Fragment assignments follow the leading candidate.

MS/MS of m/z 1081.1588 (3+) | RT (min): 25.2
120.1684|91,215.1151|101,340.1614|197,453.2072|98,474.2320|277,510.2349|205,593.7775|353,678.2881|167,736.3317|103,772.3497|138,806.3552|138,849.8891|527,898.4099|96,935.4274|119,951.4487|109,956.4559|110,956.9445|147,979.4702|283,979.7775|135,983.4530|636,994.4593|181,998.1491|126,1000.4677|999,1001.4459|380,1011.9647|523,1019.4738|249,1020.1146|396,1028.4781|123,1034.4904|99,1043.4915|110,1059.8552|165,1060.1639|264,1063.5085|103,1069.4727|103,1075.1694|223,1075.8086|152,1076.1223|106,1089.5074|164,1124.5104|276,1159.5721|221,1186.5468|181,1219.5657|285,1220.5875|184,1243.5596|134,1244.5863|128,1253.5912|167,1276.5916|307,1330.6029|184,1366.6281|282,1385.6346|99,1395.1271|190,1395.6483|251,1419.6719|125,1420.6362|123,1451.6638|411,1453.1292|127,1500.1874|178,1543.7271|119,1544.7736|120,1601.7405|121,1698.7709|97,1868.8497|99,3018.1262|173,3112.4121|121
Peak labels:
| m/z | ion |
|---|---|
| 340.16 | b5 |
| 453.21 | b6 |
| 474.23 | y4 |
| 510.23 | b7 |
| 593.78 | y11++ |
| 678.29 | y6 |
| 736.33 | b9 |
| 772.35 | b19++ |
| 806.36 | y7 |
| 849.89 | y17++ |
| 951.45 | y20-CH4SO++ |
| 956.46 | b23++ |
| 983.45 | y20++ |
| 1011.96 | y21++ |
| 1019.47 | b25-H2O++ |
| 1028.48 | b25++ |
| 1075.17 | parent-H2O+++ |
| 1089.51 | y10 |
| 1124.51 | b27-H2O++ |
| 1186.55 | y11 |
| 1219.57 | b15 |
| 1243.56 | y12 |
| 1244.59 | y27-H2O++ |
| 1253.59 | y27++ |
| 1276.59 | b16 |
| 1330.60 | y13 |
| 1366.63 | y29++ |
| 1395.13 | y30++ |
| 1419.67 | y31-CH4SO++ |
| 1451.66 | y31++ |
| 1500.19 | y32++ |
| 1543.73 | b19 |
| 1601.74 | y16 |
| 1698.77 | y17 |
| 1868.85 | y19 |
Match: GGAGPP[Oxidation]GPEGGKGP[Oxidation]AGPP[Oxidation]GPP[Oxidation]GTSGPP[Oxidation]GLQGM[Oxidation]P[Oxidation]GER (prob. 0.30); GGAGPP[Oxidation]GP[Oxidation]EGGKGPAGPP[Oxidation]GPP[Oxidation]GTSGPP[Oxidation]GLQGM[Oxidation]P[Oxidation]GER (prob. 0.10); something else (prob. 0.60)
The site of the modification is ambiguous.

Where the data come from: The biological material was derived from Rattus norvegicus. Conditions of this sample: material: decellularized polycaprolactone fiber reinforced biotube. Digestion enzyme: trypsin. Fragment spectra were generated by HCD and measured on Orbitrap Fusion.